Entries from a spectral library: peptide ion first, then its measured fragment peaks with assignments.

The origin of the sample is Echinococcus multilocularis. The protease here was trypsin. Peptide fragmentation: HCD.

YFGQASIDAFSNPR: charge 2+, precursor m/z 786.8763
110.072 81
111.829 32
119.050 40
120.081 518 Imm-F
129.066 32
129.103 97
130.087 39
136.076 826 Imm-Y
147.113 42
157.134 201
169.061 69
175.119 83 y1
185.129 135
186.087 245 int. GQ
200.103 36 int. QA
205.097 74 int. FG
213.087 27
221.129 44
222.124 60
233.165 33
235.109 39 int. FS
238.122 30
243.134 28
249.123 27
255.145 153 y2-NH3
257.124 125 int. GQA
258.145 31
272.172 250 y2
275.172 28
283.144 999 a2
302.638 75
307.143 60
309.159 37
311.139 391 b2
311.179 27
326.145 28
333.156 198 int. FGQ
334.154 28
359.171 51
368.160 98 b3
369.186 51 y3-NH3
385.188 140
386.212 61 y3
404.193 74 int. FGQA
428.193 30
451.197 41
473.247 190 y4
496.220 49 b4
522.231 65
567.258 44 b5
594.293 42 y11-H2O(2+)
620.315 221 y5
691.352 628 y6
806.378 640 y7
919.464 315 y8
988.470 30
1006.494 801 y9
1059.517 44 y10-H2O
1077.531 609 y10
1205.576 66
1227.567 33
1245.590 79 y12-NH3
1246.576 29
1262.611 474 y12
How sure: very strong, 99%

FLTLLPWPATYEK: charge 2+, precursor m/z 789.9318
120.081 441 Imm-F
125.071 38
129.102 42 y1-H2O
136.076 56 Imm-Y
147.112 29 y1
159.092 33 Imm-W
187.144 162 int. LT-CO
197.129 57 int. LT-H2O
199.180 35 int. LL-CO
215.139 254 int. LT
221.128 75
227.176 47 int. LL
233.164 370 a2
249.123 35
252.134 62 int. PAT-H2O
256.144 108 int. PW-CO
261.160 403 b2
270.145 94 int. PAT
276.155 39 y2
283.199 34
284.140 220 int. PW
301.227 69
302.658 122
310.211 157 int. LTL-H2O
318.182 45
328.223 165 int. LTL
329.222 112
344.197 514 b3-H2O
362.207 330 b3
374.244 57
381.190 29 int. PWP
405.216 34
412.261 46
415.197 61
429.284 107
430.269 77
433.208 51 int. PATY
439.217 73 y3
447.296 68 a4
452.230 53 int. PWPA
457.281 244 b4-H2O
475.288 114 b4
496.246 31 y8(2+)
525.345 37
535.267 33
540.268 135 y4
542.370 43
544.243 31
562.248 146 int. PATYE
570.364 48 b5-H2O
580.259 43
690.351 81 y6-H2O
698.329 42
708.356 999 y6
708.500 36
716.339 33 int. PWPATY
740.575 31
845.375 35
894.439 112 y7
944.391 40
973.480 38 y8-H2O
991.487 713 y8
1104.571 111 y9
1217.639 39
How sure: very strong, 99%

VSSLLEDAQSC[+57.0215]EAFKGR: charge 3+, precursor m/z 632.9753
136.076 712
141.066 88
143.118 105
147.113 187
155.082 160
157.133 154
159.076 115
159.113 207 a2
169.097 95 b2-H2O
173.129 207
175.119 244 y1
185.128 81
187.107 139 b2
187.144 121
201.124 193
215.139 154
215.763 291
217.137 80
228.134 89
230.113 150
232.140 184 y2
233.128 281
243.133 133
254.150 78
256.130 221 b3-H2O
260.197 110
261.123 110
261.159 189
270.145 136 int. SSL-H2O
288.155 90 int. SSL
302.631 100
318.144 116
358.163 87 int. LED
360.236 97 y3
374.244 171
477.729 81 y8(2+)
521.283 102
534.341 80
542.281 102
551.790 365
577.275 112 y10(2+)
578.343 123 y5
634.790 124 y11(2+)
650.320 117
657.353 105
699.306 196 y12(2+)
707.383 107 y6
755.854 151 y13(2+)
777.427 125
779.366 103
847.395 160 y15-NH3(2+)
848.388 110
867.415 159 y7
871.445 85
874.473 87
892.492 109
893.398 202
908.465 139
954.447 356 y8
985.507 79
1005.518 999
1082.510 149 y9
1153.531 84 y10
1268.564 94 y11
How sure: very strong, 99%

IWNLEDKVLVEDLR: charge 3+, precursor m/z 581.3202
120.081 883
129.103 843
130.065 133
130.087 145
132.081 137
136.076 569
141.102 624
143.118 219
147.113 226
159.092 409 Imm-W
171.113 116
173.129 344
175.119 486 y1
183.113 130
183.149 303
185.165 124
187.087 124
197.129 123
199.181 326
200.140 217
201.123 368
203.121 198
204.135 362
211.144 107
215.139 233
227.176 117
228.134 137
229.118 115
243.134 273
272.177 228 a2
274.187 112
286.140 199
288.203 999 y2
300.173 141 b2
302.635 122
315.166 286
324.168 265
330.168 127
333.177 226
423.237 178
442.277 130
446.264 252
486.310 106
532.276 178 y4
539.331 259
559.349 266
616.381 169
631.343 254 y5
651.343 119
670.382 108
688.388 386
724.361 324
744.425 455 y6
763.452 151
782.377 265
801.473 108
843.498 251 y7
844.460 117
853.417 124
888.507 155
922.434 160
934.501 280
1086.620 146 y9
1215.666 108 y10
How sure: very strong, 99%

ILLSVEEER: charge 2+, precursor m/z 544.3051
84.045 69 Imm-E-H2O
84.082 76
86.097 999 Imm-L/I
87.056 26
101.071 29
102.055 44 Imm-E
104.053 34
110.071 54
113.071 20
116.071 30
120.081 77
129.066 26
129.103 135
130.087 51
136.076 92
147.113 70
157.097 55
158.092 22 y1-NH3
161.091 21
171.076 25
173.129 41 int. LS-CO
175.119 190 y1
185.165 26
187.143 22
197.129 55
199.181 539 a2
199.202 20
200.141 22
201.124 62 int. LS
205.100 29
215.139 191
225.123 35
227.175 271 b2
243.134 47
244.165 20
268.164 20
286.179 25
302.633 52
302.676 22
303.176 23
304.162 82 y2
317.192 25
326.171 43
367.200 20
377.182 52
395.191 34
431.236 76
433.204 24 y3
446.236 57
561.261 22
562.244 44 y4
657.405 48
661.316 47 y5
679.832 66
729.364 31
731.372 64
744.430 90
748.208 21
748.346 218 y6
842.398 31
845.484 85
860.413 75
861.431 285 y7
974.506 42 y8
How sure: very strong, 99%